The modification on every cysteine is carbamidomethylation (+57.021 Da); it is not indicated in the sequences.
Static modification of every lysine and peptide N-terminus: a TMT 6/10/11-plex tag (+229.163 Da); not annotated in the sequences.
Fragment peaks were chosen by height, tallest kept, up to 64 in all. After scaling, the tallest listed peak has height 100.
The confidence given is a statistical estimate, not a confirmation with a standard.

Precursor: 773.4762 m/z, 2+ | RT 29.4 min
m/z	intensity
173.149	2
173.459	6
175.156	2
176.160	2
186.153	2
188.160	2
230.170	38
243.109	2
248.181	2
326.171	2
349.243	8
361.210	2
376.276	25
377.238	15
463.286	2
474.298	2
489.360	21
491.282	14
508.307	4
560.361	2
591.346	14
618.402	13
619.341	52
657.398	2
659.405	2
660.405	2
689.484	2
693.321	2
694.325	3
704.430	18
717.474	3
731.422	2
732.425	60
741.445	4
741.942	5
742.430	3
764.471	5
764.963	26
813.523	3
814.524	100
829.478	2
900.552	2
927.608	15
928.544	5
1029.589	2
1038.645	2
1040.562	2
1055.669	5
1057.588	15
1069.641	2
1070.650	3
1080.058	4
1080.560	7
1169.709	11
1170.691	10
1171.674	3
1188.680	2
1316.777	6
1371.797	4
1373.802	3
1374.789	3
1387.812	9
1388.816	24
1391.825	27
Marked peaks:
- y1+, 376.276
- y2+, 489.360
- y3+, 618.402
- y4+, 717.474
- y5+, 814.524
- y6+, 927.608
- y7+, 1055.669
- y8+, 1169.709
- b1+, 377.238
- b2+, 491.282
- b3+, 619.341
- b4+, 732.425
- b5+, 829.478
- b6+, 928.544
- b7+, 1057.588
- y7-NH3+, 1038.645
- b7-NH3+, 1040.562
- a1+, 349.243
- a2+, 463.286
- a3+, 591.346
- a4+, 704.430
- a6+, 900.552
- a7+, 1029.589
- prec-H2O++, 764.471
- prec-NH3++, 764.963
- int(NQ), 243.109
- int(PVE), 326.171
- cleaved tag, 230.170
Plausible peptides: {"FNQLPVELK": 0.99}
Modified residues: only the fixed ones
Formula: C67[13C]8H122N14[15N]2O18
Monoisotopic mass: 1544.9332 Da
Precursor error: +3.0 ppm
Matched intensity: 75%
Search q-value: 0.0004
From protein: Palmitoyl-protein thioesterase ABHD10, mitochondrial (ABHD10, Q9NUJ1)
Protein positions: 186-194
Protein's organism: Homo sapiens
Stretches of unproven order: none

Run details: The sample material stems from Homo sapiens. The protein sample was treated with trypsin for digestion. For these measurements the instrument was Orbitrap Fusion and fragmentation was done by HCD.